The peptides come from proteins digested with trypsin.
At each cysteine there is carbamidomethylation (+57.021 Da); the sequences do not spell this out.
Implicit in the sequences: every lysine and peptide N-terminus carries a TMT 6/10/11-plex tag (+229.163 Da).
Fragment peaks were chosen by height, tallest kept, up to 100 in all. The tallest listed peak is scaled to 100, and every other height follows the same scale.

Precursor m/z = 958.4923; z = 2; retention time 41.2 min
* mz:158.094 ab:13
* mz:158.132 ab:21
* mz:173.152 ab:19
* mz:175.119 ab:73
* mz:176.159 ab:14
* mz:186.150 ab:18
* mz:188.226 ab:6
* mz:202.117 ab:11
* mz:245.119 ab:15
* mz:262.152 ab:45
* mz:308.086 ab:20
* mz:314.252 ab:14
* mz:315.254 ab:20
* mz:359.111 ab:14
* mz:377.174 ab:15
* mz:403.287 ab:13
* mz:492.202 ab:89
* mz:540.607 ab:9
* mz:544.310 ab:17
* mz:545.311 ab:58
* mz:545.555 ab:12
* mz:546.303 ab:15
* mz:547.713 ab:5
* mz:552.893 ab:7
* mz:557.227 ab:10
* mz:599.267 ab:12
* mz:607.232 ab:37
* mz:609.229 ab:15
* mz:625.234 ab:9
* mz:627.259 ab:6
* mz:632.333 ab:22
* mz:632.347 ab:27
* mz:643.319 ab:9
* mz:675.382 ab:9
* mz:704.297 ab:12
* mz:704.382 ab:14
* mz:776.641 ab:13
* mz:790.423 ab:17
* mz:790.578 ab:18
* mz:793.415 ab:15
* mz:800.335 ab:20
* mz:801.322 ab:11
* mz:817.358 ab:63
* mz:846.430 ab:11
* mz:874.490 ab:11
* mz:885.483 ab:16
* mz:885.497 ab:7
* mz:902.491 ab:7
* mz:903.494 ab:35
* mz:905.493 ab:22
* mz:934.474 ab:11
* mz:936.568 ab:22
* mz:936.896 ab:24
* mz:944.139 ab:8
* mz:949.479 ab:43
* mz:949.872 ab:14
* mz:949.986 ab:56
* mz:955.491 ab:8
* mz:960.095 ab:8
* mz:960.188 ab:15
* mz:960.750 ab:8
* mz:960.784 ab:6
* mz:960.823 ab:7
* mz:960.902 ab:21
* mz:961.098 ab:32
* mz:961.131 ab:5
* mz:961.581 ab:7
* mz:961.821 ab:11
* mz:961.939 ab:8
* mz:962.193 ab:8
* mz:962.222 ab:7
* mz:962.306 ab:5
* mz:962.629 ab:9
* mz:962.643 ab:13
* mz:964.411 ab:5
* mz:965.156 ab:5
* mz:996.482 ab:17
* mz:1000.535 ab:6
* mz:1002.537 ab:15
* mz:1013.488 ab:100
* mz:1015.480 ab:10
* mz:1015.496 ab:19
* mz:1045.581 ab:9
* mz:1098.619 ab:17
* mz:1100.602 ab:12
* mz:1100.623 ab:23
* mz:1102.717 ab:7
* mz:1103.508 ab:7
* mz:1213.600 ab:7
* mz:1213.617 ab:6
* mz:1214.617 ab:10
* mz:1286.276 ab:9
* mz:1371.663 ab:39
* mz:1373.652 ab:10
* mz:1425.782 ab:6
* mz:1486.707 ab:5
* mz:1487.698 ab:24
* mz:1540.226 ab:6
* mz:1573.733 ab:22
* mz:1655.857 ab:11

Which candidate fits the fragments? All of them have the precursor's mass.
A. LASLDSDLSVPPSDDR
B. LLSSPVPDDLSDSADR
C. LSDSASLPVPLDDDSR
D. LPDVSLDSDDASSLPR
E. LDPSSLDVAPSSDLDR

LSDSASLPVPLDDDSR, labeled C.

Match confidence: 99%
Peak annotations:
| m/z | ion |
|---|---|
| 175.119 | y1 |
| 262.152 | y2 |
| 377.174 | y3 |
| 492.202 | y4 |
| 607.232 | y5 |
| 817.358 | y7 |
| 1013.488 | y9 |
| 1213.600 | y11 |
| 1371.663 | y13 |
| 1486.707 | y14 |
| 1573.733 | y15 |
| 545.311 | b3 |
| 632.347 | b4 |
| 790.423 | b6 |
| 903.494 | b7 |
| 1000.535 | b8 |
| 158.094 | y1-NH3 |
| 800.335 | y7-NH3 |
| 996.482 | y9-NH3 |
| 885.483 | b7-H2O |
| 315.254 | a1 |
| 949.479 | prec-H2O++ |
| 949.986 | prec-NH3++ |